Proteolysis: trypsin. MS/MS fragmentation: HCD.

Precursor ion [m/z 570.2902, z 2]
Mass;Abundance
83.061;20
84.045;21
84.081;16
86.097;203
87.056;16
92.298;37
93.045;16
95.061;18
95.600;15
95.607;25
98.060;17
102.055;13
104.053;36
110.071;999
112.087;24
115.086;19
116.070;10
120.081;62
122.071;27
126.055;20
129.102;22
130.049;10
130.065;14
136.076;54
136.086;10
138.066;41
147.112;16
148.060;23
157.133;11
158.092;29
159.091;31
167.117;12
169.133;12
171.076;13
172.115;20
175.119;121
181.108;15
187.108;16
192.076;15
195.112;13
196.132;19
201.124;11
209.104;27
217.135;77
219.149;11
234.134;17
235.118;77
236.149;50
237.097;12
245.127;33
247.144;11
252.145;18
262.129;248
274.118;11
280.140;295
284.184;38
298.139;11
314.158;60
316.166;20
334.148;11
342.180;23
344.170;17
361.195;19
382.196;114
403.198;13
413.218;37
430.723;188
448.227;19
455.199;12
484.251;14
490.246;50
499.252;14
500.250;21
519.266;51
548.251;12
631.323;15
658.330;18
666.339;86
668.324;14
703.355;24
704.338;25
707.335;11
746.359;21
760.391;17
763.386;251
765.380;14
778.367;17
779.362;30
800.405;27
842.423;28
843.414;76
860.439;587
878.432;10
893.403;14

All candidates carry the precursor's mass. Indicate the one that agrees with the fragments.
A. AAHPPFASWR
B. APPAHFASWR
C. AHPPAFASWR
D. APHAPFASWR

Candidate A. The b and y ions that match come to 11 for A, 5 for B, 6 for C and 7 for D.

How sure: confident
Ion assignments: 175.119: y1 | 361.195: y2 | 448.227: y3 | 519.266: y4 | 666.339: y5 | 763.386: y6 | 382.196: y6²⁺ | 860.439: y7 | 430.723: y7²⁺ | 499.252: y8²⁺ | 280.140: b3 | 158.092: y1-NH3 | 344.170: y2-NH3 | 746.359: y6-NH3 | 842.423: y7-H2O | 843.414: y7-NH3 | 490.246: y8-H2O²⁺ | 262.129: b3-H2O | 115.086: a2 | 252.145: a3 | 167.117: int PP-CO | 181.108: int AH-CO | 195.112: int PP | 209.104: int AH | 217.135: int PF-CO | 235.118: int HP | 245.127: int PF | 274.118: int SW | 316.166: int PFA | 342.180: int PPF | 403.198: int PFAS | 413.218: int PPFA | 500.250: int PPFAS | 110.071: imm. H | 112.087: imm. R-NH3 | 120.081: imm. F | 159.091: imm. W